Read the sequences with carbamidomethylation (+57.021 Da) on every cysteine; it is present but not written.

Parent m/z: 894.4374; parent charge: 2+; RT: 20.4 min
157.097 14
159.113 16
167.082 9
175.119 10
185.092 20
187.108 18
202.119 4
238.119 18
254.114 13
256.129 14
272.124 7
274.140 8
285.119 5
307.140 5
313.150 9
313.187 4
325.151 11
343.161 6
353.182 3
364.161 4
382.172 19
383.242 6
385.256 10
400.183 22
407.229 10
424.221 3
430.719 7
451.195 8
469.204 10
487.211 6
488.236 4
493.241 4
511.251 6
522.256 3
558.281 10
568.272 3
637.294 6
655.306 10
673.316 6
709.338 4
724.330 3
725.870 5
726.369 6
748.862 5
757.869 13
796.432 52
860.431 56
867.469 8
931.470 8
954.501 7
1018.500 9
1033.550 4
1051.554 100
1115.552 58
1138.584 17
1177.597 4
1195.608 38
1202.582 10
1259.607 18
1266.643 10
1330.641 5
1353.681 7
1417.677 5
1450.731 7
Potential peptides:
- SVSPSAGSPSAPGSSM[Oxidation]PIR: 0.99
PTMs: oxidation on M16
Formula: C73H122N22O28S
Theoretical neutral mass: 1786.8520 Da
Backbone bonds with an ion: 12 of 18
Taxon: Homo sapiens
Neutral mass: 1786.860 Da
Order not shown by the fragments: S1-V2, P12-M16, P17-I18
Ion assignments: 1051.554 y_11-CH4SO | 1115.552 y_11 | 860.431 y_8 | 796.432 y_8-CH4SO | 1195.608 y_13-CH4SO | 400.183 int. PSAGS | 187.108 b_2 | 1259.607 y_13 | 1138.584 y_12-CH4SO | 159.113 a_2 | 256.129 b_3-H2O | 757.869 y_16^2+ | 254.114 int. SPS-H2O | 655.306 b_8-H2O | 1202.582 y_12 | 1266.643 y_14-CH4SO | 385.256 y_3 | 558.281 y_11^2+ | 175.119 y_1 | 313.150 int. PSAG | 1018.500 y_10 | 274.140 b_3 | 931.470 y_9 | 867.469 y_9-CH4SO | 272.124 int. SPS | 954.501 y_10-CH4SO | 1450.731 y_16-CH4SO | 1353.681 y_15-CH4SO | 343.161 int. SPSA | 726.369 y_16-CH4SO^2+ isotope | 673.316 b_8 | 511.251 b_6-H2O | 748.862 y_16-H2O^2+ | 725.870 y_16-CH4SO^2+ | 1330.641 y_14 | 1417.677 y_15 | 709.338 y_15^2+ | 568.272 b_7-H2O | 353.182 b_4-H2O

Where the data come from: The analysed material came from Homo sapiens. Sample details: clinical group: histologically normal; time: adult; material: lung; extract: basic reversed-phase peptide fractionation; method: basic reversed-phase fractionation, LTQ Orbitrap Velos; fraction: 19. The peptide ions were fragmented by HCD.